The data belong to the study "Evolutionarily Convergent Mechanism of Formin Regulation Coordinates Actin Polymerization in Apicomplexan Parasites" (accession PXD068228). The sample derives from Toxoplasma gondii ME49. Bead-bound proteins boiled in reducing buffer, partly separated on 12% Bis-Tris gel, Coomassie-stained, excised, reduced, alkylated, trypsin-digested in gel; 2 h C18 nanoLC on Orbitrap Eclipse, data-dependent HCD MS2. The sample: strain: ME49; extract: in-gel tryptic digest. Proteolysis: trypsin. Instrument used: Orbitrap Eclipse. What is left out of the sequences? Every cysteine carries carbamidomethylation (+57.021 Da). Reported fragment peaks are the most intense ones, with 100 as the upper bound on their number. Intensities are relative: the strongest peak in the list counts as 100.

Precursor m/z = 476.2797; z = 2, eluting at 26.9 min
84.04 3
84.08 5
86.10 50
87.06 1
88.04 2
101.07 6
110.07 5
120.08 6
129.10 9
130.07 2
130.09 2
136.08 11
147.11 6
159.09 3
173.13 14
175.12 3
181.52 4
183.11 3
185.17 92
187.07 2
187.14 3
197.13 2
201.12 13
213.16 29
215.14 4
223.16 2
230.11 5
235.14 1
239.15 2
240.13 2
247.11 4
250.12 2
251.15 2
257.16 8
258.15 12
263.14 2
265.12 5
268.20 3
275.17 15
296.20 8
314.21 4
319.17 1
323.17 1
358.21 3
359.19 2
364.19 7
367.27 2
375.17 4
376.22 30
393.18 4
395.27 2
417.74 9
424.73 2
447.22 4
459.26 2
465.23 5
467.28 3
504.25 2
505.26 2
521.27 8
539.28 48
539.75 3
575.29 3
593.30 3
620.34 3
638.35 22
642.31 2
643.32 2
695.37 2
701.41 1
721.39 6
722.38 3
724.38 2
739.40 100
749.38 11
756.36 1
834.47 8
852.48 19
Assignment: VLTVYTQK
Match confidence: 99%
PTMs: none
Formula: C44H74N10O13
Mass error: +1.2 ppm
Cleavages seen: 7 of 7
Protein: Ribosomal protein RPL35 (TGRH88_064080, A0A7J6JVM3)
Precursor neutral mass: 950.545 Da
Residues the ladder does not order: none
Marked peaks:
Imm-Q-NH3	84.04
Imm-K-NH3	84.08
Imm-L/I	86.10
Imm-Q	101.07
y1-H2O	129.10
y1-NH3	130.09
Imm-Y	136.08
y1	147.11
int TV-CO	173.13
int TV-H2O	183.11
a2	185.17
int LT-CO	187.14
int LT-H2O	197.13
int TV	201.12
b2	213.16
int LT	215.14
int TQ	230.11
int VY-CO	235.14
int YT-H2O	247.11
y2-H2O	257.16
y2-NH3	258.15
int VY	263.14
int YT	265.12
y2	275.17
b3-H2O	296.20
b3	314.21
y3-H2O	358.21
y3-NH3	359.19
int TVY	364.19
int YTQ-H2O	375.17
y3	376.22
int YTQ	393.18
b4-H2O	395.27
y7-H2O 2+	417.74
int TVYT	465.23
prec-H2O 2+	467.28
y4-H2O	521.27
y4	539.28
y5-H2O	620.34
y5	638.35
y6-H2O	721.39
y6-NH3	722.38
y6	739.40
y7-H2O	834.47
y7	852.48